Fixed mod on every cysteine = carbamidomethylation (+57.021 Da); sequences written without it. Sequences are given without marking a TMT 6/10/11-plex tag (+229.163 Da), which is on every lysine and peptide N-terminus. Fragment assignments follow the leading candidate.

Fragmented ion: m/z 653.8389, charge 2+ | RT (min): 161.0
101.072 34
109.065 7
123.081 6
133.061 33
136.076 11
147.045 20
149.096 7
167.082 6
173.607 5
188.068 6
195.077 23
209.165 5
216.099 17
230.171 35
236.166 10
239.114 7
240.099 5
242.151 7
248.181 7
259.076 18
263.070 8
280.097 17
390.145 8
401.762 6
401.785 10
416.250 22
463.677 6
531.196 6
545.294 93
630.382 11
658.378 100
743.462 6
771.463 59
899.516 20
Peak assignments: b3 at 658.378 | b2 at 545.294 | b4 at 771.463 | whole tag at 230.171 | imm(Q) at 101.072 | y1 at 133.061 | b1 at 416.250 | b5 at 899.516 | y2 at 280.097 | y2-CH4SO at 216.099 | a3 at 630.382 | y2-NH3 at 263.070 | y3-H2O at 390.145 | internal LQ at 242.151 | a4 at 743.462
Possible identities:
* WELLQQM[Oxidation]N: very high
PTMs: oxidation on M7 | Elemental formula: C55[13C]4H92N13[15N]O17S | Calculated mass: 1305.6590 Da | Mass error: +3.2 ppm | Share of listed intensity explained: 74% | Bonds covered: 7 of 7 | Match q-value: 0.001 | Protein match: Keratin, type II cytoskeletal 2 epidermal (KRT2, P35908) | Residues: 210-217 | Neutral mass: 1305.663 Da | Peptide ends: one end was not made by the enzyme

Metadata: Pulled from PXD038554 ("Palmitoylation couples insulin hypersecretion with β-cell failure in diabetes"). The sample was sourced from Mus musculus. Sample details: material: pancreatic islets; extract: acyl-RAC palmitoylated protein enrichment. enzyme=trypsin. Mass spectrometer used: Q Exactive HF.